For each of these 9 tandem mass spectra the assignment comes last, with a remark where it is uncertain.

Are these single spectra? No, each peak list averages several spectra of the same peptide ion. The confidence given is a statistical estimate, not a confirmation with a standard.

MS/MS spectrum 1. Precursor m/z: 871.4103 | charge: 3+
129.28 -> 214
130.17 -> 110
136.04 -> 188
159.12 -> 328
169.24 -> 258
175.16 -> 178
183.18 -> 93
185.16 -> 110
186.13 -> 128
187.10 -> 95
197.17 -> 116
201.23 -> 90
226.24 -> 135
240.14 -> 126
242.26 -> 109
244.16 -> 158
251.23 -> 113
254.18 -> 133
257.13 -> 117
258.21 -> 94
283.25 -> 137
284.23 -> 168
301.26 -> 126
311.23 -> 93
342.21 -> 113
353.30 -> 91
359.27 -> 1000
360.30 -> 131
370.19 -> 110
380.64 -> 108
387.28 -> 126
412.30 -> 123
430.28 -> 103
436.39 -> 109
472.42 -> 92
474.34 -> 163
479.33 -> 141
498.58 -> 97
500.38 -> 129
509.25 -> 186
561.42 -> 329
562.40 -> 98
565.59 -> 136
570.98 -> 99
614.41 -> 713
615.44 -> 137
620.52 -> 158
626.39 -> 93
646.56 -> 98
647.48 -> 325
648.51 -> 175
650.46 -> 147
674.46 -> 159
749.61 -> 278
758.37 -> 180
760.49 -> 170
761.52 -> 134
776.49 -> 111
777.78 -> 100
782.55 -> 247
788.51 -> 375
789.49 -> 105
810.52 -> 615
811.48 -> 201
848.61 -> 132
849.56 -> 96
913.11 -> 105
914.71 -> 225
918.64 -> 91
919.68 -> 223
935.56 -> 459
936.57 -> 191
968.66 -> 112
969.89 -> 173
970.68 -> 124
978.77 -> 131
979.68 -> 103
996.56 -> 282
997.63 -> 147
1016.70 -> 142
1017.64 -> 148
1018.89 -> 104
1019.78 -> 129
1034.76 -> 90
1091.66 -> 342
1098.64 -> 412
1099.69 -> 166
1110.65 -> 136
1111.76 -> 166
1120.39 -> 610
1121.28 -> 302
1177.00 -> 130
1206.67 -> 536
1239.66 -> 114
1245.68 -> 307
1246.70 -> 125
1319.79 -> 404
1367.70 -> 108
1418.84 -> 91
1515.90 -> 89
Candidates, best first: {"DRDLNPVWNEQFYFNISDPSR": "secure"}
What each peak is: 136.04 -> Y immonium; 159.12 -> W immonium; 175.16 -> y(1); 244.16 -> a(2) or y(2)-H2O; 254.18 -> b(2)-H2O; 359.27 -> y(3); 360.30 -> y(3) M+1; 370.19 -> b(3)-NH3; 387.28 -> b(3); 474.34 -> y(4); 500.38 -> b(4); 561.42 -> y(5); 562.40 -> y(5) M+1; 614.41 -> b(5); 615.44 -> b(5) M+1; 620.52 -> b(10) 2+; 674.46 -> y(6); 782.55 -> a(7); 788.51 -> y(7); 789.49 -> y(7) M+1; 810.52 -> b(7); 811.48 -> b(7) M+1; 913.11 -> b(14) 2+; 935.56 -> y(8); 936.57 -> y(8) M+1; 996.56 -> b(8); 997.63 -> b(8) M+1; 1017.64 -> b(16)-H2O 2+; 1098.64 -> y(9); 1099.69 -> y(9) M+1; 1110.65 -> b(9); 1239.66 -> b(10); 1245.68 -> y(10); 1246.70 -> y(10) M+1; 1367.70 -> b(11)

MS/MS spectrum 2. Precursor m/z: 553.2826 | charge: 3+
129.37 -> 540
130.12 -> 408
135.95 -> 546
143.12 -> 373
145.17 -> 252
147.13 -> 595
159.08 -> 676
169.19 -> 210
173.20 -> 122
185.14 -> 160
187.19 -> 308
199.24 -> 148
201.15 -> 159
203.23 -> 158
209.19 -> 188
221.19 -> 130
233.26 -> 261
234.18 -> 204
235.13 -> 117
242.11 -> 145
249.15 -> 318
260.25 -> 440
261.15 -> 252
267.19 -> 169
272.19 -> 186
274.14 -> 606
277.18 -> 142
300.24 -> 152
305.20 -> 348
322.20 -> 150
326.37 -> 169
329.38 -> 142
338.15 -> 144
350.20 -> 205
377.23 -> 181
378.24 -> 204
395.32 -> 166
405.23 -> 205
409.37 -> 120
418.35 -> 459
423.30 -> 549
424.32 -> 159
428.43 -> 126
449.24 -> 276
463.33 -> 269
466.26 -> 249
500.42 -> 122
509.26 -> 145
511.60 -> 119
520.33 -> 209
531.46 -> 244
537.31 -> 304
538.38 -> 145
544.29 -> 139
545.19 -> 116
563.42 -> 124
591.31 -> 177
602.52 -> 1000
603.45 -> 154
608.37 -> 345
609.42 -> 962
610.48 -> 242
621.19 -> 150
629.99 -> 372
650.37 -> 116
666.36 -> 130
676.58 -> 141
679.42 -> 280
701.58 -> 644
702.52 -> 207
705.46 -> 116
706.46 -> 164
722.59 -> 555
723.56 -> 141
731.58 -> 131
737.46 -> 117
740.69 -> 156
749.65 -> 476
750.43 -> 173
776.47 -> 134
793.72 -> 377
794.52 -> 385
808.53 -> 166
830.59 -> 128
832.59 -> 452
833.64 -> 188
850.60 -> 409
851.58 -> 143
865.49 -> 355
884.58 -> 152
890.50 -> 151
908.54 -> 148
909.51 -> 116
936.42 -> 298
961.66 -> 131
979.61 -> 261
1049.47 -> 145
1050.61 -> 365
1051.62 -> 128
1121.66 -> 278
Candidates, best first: {"AAQEHAAEGALWYLK": "secure"}
What each peak is: 143.12 -> b(2); 147.13 -> y(1); 159.08 -> W immonium; 260.25 -> y(2); 423.30 -> y(3); 424.32 -> y(3) M+1; 520.33 -> b(5)-NH3; 537.31 -> b(5); 538.38 -> b(5) M+1; 591.31 -> b(6)-NH3 or y(4)-H2O; 608.37 -> b(6); 609.42 -> y(4); 610.48 -> y(4) M+1; 629.99 -> y(11) 2+; 679.42 -> b(7); 705.46 -> y(5)-NH3; 722.59 -> y(5); 723.56 -> y(5) M+1; 776.47 -> y(6)-NH3; 793.72 -> y(6) or y(14) 2+; 808.53 -> b(8); 850.60 -> y(7); 851.58 -> y(7) M+1; 865.49 -> b(9); 936.42 -> b(10); 979.61 -> y(8); 1050.61 -> y(9); 1051.62 -> y(9) M+1; 1121.66 -> y(10)

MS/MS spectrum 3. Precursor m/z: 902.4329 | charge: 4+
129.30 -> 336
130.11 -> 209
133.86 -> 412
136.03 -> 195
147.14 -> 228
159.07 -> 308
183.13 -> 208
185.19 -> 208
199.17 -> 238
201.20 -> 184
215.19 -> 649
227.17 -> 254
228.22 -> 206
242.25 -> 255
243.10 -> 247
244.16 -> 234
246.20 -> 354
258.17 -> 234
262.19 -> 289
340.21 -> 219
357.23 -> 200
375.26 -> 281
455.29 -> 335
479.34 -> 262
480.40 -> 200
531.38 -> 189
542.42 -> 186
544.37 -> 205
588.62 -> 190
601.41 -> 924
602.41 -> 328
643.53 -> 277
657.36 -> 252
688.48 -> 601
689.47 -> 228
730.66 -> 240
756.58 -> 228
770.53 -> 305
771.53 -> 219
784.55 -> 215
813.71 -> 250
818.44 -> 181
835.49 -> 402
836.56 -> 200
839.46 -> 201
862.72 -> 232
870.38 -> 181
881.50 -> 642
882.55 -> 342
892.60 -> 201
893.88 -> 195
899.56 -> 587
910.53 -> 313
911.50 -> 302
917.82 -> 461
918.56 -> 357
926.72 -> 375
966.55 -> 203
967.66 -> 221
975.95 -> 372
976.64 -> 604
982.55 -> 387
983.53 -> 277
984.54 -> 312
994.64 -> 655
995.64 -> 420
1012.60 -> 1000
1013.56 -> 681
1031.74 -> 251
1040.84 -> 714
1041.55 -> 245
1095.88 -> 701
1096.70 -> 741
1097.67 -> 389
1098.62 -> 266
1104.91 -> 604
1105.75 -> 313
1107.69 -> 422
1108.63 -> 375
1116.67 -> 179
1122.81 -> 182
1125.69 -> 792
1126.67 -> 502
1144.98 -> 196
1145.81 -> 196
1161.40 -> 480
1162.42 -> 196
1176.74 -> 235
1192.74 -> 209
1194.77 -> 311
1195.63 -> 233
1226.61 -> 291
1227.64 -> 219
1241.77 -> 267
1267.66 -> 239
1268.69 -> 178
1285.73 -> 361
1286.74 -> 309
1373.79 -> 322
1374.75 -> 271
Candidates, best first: {"EIIGYHADIIC[+57.0215]LQEVQVN[+0.9840]HFEDFFSPELDK": "favoured", "EIIGYHADIIC[+57.0215]LQEVQ[+0.9840]VNHFEDFFSPELDK": "outside chance", "EIIGYHADIIC[+57.0215]LQ[+0.9840]EVQVNHFEDFFSPELDK": "outside chance"}
Localization is not certain.
What each peak is (best match): 136.03 -> Y immonium; 147.14 -> y(1); 215.19 -> a(2); 262.19 -> y(2); 357.23 -> b(6) 2+ or y(3)-H2O; 375.26 -> y(3); 601.41 -> y(5); 602.41 -> y(5) M+1; 643.53 -> b(11) 2+; 688.48 -> y(6); 689.47 -> y(6) M+1; 784.55 -> b(7); 818.44 -> y(7)-NH3; 835.49 -> y(7); 836.56 -> y(7) M+1; 881.50 -> b(8)-H2O; 882.55 -> b(8)-H2O M+1; 899.56 -> b(8); 967.66 -> y(16)-H2O 2+; 976.64 -> y(16) 2+; 982.55 -> y(8); 983.53 -> y(8) M+1; 1012.60 -> b(9); 1013.56 -> b(9) M+1; 1104.91 -> y(18) 2+; 1107.69 -> b(10)-H2O; 1108.63 -> b(10)-H2O M+1; 1125.69 -> b(10); 1126.67 -> b(10) M+1; 1226.61 -> y(10); 1227.64 -> y(10) M+1; 1241.77 -> y(20) 2+; 1267.66 -> b(11)-H2O; 1268.69 -> b(11)-H2O M+1; 1285.73 -> b(11); 1286.74 -> b(11) M+1; 1373.79 -> y(11); 1374.75 -> y(11) M+1

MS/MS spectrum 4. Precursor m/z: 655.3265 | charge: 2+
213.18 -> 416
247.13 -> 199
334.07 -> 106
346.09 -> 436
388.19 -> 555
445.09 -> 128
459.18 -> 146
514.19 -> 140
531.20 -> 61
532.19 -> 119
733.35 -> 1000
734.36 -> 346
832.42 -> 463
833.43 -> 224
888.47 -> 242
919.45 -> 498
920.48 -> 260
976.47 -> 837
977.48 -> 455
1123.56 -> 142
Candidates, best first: {"ADFGSVMDVLQK": "secure"}
What each peak is: 334.07 -> b(3); 388.19 -> y(3); 733.35 -> y(6); 734.36 -> y(6) M+1; 832.42 -> y(7); 833.43 -> y(7) M+1; 919.45 -> y(8); 920.48 -> y(8) M+1; 976.47 -> y(9); 977.48 -> y(9) M+1; 1123.56 -> y(10)

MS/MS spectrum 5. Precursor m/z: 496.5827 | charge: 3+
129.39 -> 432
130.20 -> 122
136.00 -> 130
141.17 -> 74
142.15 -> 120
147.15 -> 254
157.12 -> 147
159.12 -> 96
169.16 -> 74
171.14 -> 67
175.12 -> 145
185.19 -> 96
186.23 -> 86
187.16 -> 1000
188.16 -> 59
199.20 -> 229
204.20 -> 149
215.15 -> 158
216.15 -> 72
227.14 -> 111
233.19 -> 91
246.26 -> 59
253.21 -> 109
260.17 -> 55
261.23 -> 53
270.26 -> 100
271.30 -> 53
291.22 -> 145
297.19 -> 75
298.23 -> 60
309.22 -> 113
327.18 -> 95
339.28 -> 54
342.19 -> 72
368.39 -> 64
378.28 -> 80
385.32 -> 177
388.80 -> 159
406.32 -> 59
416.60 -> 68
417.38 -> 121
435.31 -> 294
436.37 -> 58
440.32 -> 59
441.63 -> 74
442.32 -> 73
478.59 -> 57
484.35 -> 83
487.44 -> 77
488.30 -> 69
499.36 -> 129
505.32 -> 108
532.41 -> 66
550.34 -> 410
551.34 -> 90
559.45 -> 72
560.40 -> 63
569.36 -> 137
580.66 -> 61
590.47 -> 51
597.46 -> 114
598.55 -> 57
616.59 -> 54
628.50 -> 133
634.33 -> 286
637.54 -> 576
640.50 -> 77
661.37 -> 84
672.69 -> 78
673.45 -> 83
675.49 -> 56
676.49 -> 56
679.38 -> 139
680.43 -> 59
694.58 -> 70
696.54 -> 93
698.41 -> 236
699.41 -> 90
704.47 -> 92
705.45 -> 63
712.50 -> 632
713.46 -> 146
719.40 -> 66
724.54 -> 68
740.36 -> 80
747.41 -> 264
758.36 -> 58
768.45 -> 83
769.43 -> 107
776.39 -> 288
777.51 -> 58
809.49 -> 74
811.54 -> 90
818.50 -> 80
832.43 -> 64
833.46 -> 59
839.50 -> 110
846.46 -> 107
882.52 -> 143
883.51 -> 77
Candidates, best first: {"DVIRLDPEDGSSGK": "secure"}
What each peak is: 147.15 -> y(1); 187.16 -> a(2); 204.20 -> y(2); 215.15 -> b(2); 291.22 -> y(3); 378.28 -> y(4); 388.80 -> y(8) 2+; 435.31 -> y(5); 436.37 -> y(5) M+1; 484.35 -> b(4); 550.34 -> y(6); 551.34 -> y(6) M+1; 597.46 -> b(5); 598.55 -> b(5) M+1; 637.54 -> y(12) 2+; 679.38 -> y(7); 680.43 -> y(7) M+1; 712.50 -> b(6); 713.46 -> b(6) M+1; 776.39 -> y(8); 777.51 -> y(8) M+1; 809.49 -> b(7)

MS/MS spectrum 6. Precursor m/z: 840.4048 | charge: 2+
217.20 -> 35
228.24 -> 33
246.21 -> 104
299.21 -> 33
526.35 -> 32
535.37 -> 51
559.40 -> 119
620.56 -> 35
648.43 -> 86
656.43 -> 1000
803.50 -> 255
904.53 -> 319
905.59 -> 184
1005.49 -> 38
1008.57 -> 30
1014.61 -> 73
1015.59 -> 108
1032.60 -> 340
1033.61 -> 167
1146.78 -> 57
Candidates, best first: {"FADSNLQTFPPSEAR": "secure"}
What each peak is: 228.24 -> y(2)-H2O; 246.21 -> y(2); 535.37 -> b(5); 559.40 -> y(5); 620.56 -> a(6); 648.43 -> b(6); 656.43 -> y(6); 803.50 -> y(7); 904.53 -> y(8); 905.59 -> y(8) M+1; 1014.61 -> y(9)-H2O; 1015.59 -> y(9)-NH3; 1032.60 -> y(9); 1033.61 -> y(9) M+1

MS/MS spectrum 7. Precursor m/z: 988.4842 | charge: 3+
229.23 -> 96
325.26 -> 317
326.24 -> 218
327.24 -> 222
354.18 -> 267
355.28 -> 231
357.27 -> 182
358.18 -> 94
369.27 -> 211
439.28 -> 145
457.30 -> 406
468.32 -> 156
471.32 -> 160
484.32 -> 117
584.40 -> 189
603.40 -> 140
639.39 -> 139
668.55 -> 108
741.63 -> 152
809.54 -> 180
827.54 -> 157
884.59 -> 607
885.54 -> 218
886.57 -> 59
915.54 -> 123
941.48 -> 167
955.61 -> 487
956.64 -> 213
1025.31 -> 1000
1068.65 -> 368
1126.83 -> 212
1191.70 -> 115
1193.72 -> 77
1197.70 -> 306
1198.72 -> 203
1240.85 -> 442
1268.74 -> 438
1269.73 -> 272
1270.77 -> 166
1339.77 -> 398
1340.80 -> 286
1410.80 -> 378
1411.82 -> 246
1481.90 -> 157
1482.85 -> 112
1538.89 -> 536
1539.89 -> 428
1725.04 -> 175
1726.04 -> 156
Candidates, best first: {"AGN[+0.9840]GAIVESDPLNWGAAAAELAGSHLDEVK": "probable", "AGNGAIVESDPLN[+0.9840]WGAAAAELAGSHLDEVK": "outside chance"}
Localization is not certain.
What each peak is (best match): 229.23 -> y(2)-NH3; 354.18 -> b(5)-H2O; 357.27 -> y(3)-H2O or b(8) 2+; 457.30 -> a(6); 468.32 -> b(6)-NH3; 584.40 -> b(7); 603.40 -> y(5); 741.63 -> y(15) 2+; 809.54 -> y(7)-H2O; 827.54 -> y(7); 884.59 -> y(8); 885.54 -> y(8) M+1; 915.54 -> b(10); 955.61 -> y(9); 956.64 -> y(9) M+1; 1025.31 -> y(20) 2+; 1068.65 -> y(10); 1197.70 -> y(11); 1198.72 -> y(11) M+1; 1268.74 -> y(12); 1269.73 -> y(12) M+1; 1339.77 -> y(13); 1340.80 -> y(13) M+1; 1410.80 -> y(14); 1411.82 -> y(14) M+1; 1481.90 -> y(15); 1538.89 -> y(16); 1539.89 -> y(16) M+1; 1725.04 -> y(17); 1726.04 -> y(17) M+1

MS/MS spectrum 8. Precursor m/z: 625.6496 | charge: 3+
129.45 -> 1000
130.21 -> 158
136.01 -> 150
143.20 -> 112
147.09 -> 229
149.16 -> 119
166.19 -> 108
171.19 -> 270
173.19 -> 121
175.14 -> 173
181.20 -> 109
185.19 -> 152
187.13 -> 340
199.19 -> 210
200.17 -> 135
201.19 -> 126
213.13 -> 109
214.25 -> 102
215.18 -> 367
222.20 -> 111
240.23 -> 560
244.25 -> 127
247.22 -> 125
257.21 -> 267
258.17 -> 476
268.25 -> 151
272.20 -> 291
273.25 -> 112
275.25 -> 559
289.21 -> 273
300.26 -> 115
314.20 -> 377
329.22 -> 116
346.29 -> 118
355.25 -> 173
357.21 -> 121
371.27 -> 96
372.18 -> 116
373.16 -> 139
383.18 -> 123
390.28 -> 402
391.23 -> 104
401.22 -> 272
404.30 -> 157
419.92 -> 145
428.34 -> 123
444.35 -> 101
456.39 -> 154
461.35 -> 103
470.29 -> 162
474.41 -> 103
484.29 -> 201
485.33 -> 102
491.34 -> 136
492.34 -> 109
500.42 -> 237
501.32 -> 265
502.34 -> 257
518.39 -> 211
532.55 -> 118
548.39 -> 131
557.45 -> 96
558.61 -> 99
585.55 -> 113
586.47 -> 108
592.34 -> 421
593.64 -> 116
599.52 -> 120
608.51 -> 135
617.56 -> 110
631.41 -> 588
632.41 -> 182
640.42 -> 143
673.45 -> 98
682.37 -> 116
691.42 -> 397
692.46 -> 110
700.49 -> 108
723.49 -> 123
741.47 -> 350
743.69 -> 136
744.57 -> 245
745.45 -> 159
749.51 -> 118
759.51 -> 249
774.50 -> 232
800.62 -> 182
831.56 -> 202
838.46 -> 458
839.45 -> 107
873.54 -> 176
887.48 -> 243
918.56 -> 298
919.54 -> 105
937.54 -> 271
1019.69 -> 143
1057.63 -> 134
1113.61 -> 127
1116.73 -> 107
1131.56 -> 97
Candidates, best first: {"EKPSTDTPTSSLLQN[+0.9840]QK": "probable"}
What each peak is: 147.09 -> y(1); 240.23 -> b(2)-H2O; 257.21 -> y(2)-H2O; 258.17 -> b(2); 272.20 -> b(5) 2+; 275.25 -> y(2); 355.25 -> b(3); 390.28 -> y(3); 391.23 -> y(3) M+1; 501.32 -> y(4)-NH3 or y(9)-H2O 2+; 518.39 -> y(4); 631.41 -> y(5); 632.41 -> y(5) M+1; 741.47 -> b(7)-H2O; 743.69 -> b(14) 2+; 744.57 -> y(6); 759.51 -> b(7); 831.56 -> y(7); 838.46 -> b(8)-H2O; 839.45 -> b(8)-H2O M+1; 873.54 -> y(16) 2+; 918.56 -> y(8); 919.54 -> y(8) M+1; 1019.69 -> y(9); 1113.61 -> b(11)-H2O; 1116.73 -> y(10); 1131.56 -> b(11)

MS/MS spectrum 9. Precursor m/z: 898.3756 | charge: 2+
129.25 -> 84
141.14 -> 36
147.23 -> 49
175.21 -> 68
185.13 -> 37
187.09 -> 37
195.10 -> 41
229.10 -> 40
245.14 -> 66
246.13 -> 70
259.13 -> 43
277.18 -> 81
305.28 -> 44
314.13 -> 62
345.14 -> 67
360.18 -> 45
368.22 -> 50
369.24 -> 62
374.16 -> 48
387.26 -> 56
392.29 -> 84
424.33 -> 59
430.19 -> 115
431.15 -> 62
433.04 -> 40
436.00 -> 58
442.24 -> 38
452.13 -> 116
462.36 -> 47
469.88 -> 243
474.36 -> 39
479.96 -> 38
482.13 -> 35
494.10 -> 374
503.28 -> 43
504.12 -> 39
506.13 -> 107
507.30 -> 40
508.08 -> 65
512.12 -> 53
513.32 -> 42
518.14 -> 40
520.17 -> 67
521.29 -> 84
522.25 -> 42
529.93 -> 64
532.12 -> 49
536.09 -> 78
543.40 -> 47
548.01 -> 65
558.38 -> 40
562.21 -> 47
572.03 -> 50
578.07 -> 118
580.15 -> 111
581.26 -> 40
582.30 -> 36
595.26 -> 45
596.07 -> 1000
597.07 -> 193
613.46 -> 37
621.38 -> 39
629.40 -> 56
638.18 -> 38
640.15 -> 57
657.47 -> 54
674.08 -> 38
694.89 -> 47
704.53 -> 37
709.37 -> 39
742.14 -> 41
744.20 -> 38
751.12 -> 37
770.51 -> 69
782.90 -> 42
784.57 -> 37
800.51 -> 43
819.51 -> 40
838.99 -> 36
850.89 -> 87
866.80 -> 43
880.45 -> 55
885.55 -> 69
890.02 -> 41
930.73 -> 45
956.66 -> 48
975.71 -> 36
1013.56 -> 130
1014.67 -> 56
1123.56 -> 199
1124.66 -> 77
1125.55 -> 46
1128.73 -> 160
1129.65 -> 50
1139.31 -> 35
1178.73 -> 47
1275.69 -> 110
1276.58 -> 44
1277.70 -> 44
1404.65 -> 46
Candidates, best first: {"DEM[+15.9949]EFDGADLNTHGTK": "secure"}
What each peak is: 129.25 -> y(1)-H2O; 147.23 -> y(1); 245.14 -> b(2); 305.28 -> y(3); 374.16 -> b(3)-H2O; 392.29 -> b(3); 424.33 -> y(4)-H2O; 442.24 -> y(4); 469.88 -> y(9)-H2O 2+; 503.28 -> b(4)-H2O; 521.29 -> b(4); 543.40 -> y(5); 657.47 -> y(6); 770.51 -> y(7); 885.55 -> y(8); 956.66 -> y(9); 1013.56 -> y(10); 1014.67 -> y(10) M+1; 1128.73 -> y(11); 1129.65 -> y(11) M+1; 1275.69 -> y(12); 1276.58 -> y(12) M+1; 1404.65 -> y(13)

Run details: The origin of the sample is Zea mays. Fragmentation used: HCD. Expect fragment mass errors of up to 0.5 m/z.